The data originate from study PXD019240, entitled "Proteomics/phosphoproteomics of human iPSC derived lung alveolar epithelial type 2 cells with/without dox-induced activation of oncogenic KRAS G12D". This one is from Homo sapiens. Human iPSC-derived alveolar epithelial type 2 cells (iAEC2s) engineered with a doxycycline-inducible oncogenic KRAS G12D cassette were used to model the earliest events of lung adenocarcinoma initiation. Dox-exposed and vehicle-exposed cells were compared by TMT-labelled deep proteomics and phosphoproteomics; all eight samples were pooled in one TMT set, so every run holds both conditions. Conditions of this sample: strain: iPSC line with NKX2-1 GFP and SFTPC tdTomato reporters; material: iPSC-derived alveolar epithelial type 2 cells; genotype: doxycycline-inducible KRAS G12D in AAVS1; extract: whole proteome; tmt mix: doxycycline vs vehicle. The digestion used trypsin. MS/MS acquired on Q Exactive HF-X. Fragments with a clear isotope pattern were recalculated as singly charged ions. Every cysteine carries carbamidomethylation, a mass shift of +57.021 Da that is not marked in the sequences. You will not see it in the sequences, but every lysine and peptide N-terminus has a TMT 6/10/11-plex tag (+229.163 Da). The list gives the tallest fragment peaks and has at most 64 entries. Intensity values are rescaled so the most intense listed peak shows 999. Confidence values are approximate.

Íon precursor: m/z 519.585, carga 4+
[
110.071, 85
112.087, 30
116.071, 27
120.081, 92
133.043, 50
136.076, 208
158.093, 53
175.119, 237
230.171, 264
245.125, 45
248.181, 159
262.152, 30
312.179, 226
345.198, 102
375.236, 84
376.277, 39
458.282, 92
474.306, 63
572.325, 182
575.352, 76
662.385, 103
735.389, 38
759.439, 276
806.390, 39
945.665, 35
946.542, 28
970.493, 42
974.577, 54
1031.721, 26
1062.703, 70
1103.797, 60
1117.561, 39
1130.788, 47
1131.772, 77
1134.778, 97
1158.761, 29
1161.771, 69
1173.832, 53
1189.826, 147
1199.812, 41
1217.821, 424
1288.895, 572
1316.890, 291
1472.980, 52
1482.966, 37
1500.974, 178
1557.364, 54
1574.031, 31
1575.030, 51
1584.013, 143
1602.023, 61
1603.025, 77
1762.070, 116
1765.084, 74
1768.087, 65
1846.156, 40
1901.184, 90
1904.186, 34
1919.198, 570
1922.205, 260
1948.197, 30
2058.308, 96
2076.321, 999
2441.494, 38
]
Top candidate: SKKVSVPSTVISR, probability 99%
Modified residues: only the fixed ones; Formula: C84[13C]12H170N21[15N]3O25; Monoisotopic mass: 2074.3083 Da; Intensity explained: 44%; Backbone bonds with an ion: 10 of 12; Protein match: Ankyrin repeat domain-containing protein 17 (ANKRD17, O75179); Location: 1727-1739; Taxon: Homo sapiens; Residues whose order the peaks leave open: S1-K3
Fragment annotation:
[
110.071, 85 <none>
112.087, 30 <Imm-R-NH3>
116.071, 27 <none>
120.081, 92 <none>
133.043, 50 <none>
136.076, 208 <none>
158.093, 53 <y1-NH3+>
175.119, 237 <y1+>
230.171, 264 <tag ion>
245.125, 45 <y2-NH3+>
248.181, 159 <none>
262.152, 30 <y2+>
312.179, 226 <none>
345.198, 102 <none>
375.236, 84 <y3+>
376.277, 39 <none>
458.282, 92 <none>
474.306, 63 <y4+>
572.325, 182 <none>
575.352, 76 <y5+>
662.385, 103 <y6+>
735.389, 38 <none>
759.439, 276 <y7+>
806.390, 39 <none>
945.665, 35 <none>
946.542, 28 <none>
970.493, 42 <none>
974.577, 54 <none>
1031.721, 26 <b3+>
1062.703, 70 <none>
1103.797, 60 <none>
1117.561, 39 <none>
1130.788, 47 <b4+>
1131.772, 77 <none>
1134.778, 97 <none>
1158.761, 29 <none>
1161.771, 69 <none>
1173.832, 53 <none>
1189.826, 147 <a5+>
1199.812, 41 <b5-H2O+>
1217.821, 424 <b5+>
1288.895, 572 <a6+>
1316.890, 291 <b6+>
1472.980, 52 <a8+>
1482.966, 37 <b8-H2O+>
1500.974, 178 <b8+>
1557.364, 54 <none>
1574.031, 31 <a9+>
1575.030, 51 <a9+ isotope>
1584.013, 143 <b9-H2O+>
1602.023, 61 <b9+>
1603.025, 77 <b9+ isotope>
1762.070, 116 <none>
1765.084, 74 <none>
1768.087, 65 <none>
1846.156, 40 <none>
1901.184, 90 <none>
1904.186, 34 <none>
1919.198, 570 <none>
1922.205, 260 <none>
1948.197, 30 <none>
2058.308, 96 <none>
2076.321, 999 <none>
2441.494, 38 <none>
]